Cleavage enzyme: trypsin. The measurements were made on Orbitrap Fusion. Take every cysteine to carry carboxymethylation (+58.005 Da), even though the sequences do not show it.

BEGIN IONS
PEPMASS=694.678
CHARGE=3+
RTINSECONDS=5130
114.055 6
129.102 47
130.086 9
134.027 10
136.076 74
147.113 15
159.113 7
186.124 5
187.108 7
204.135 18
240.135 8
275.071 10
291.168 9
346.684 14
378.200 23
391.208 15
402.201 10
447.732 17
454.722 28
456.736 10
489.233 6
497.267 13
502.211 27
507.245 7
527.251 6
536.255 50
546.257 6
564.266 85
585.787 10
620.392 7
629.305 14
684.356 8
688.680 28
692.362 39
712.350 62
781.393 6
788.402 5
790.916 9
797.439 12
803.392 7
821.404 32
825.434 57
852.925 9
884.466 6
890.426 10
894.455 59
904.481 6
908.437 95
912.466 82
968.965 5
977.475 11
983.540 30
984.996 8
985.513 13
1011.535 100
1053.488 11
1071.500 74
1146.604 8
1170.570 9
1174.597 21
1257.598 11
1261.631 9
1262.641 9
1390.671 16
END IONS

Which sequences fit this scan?
[Acetyl]-ACARPLISVYSEKGESSGK
ID confidence: high, 99%

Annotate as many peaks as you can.
147.113 = y1, 204.135 = y2, 291.168 = y3, 378.200 = y4, 507.245 = y5, 564.266 = y6, 692.362 = y7, 346.684 = y7++, 821.404 = y8, 908.437 = y9, 454.722 = y9++, 1071.500 = y10, 536.255 = y10++, 1170.570 = y11, 585.787 = y11++, 1257.598 = y12, 629.305 = y12++, 790.916 = y15++, 904.481 = y17++, 984.996 = y18++, 114.055 = b1, 275.071 = b2, 502.211 = b4, 712.350 = b6, 825.434 = b7, 912.466 = b8, 456.736 = b8++, 1011.535 = b9, 1174.597 = b10, 1261.631 = b11, 1390.671 = b12, 788.402 = b14++, 852.925 = b15++, 129.102 = y1-H2O, 130.086 = y1-NH3, 186.124 = y2-H2O, 187.108 = y2-NH3, 489.233 = y5-H2O, 546.257 = y6-H2O, 803.392 = y8-H2O, 402.201 = y8-H2O++, 890.426 = y9-H2O, 1053.488 = y10-H2O, 527.251 = y10-H2O++, 894.455 = b8-H2O, 447.732 = b8-H2O++, 497.267 = b9-H2O++, 684.356 = a6, 797.439 = a7, 884.466 = a8, 983.540 = a9, 1146.604 = a10, 688.680 = p-H2O+++, 136.076 = Imm-Y, 1262.641 = b11 M+1

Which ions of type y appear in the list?
y1, y2, y3, y4, y5, y6, y7, y8, y9, y10, y11, y12, y15, y17 and y18.

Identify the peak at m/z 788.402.
m/z 788.402 represents b14++, namely the first 14 residues (ACARPLISVYSEKG), charge 2+.

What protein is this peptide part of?
Large ribosomal subunit protein uL4 (RPL4, P36578), residues 2 to 20.

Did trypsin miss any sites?
Yes, 1; the enzyme did not cut after K13.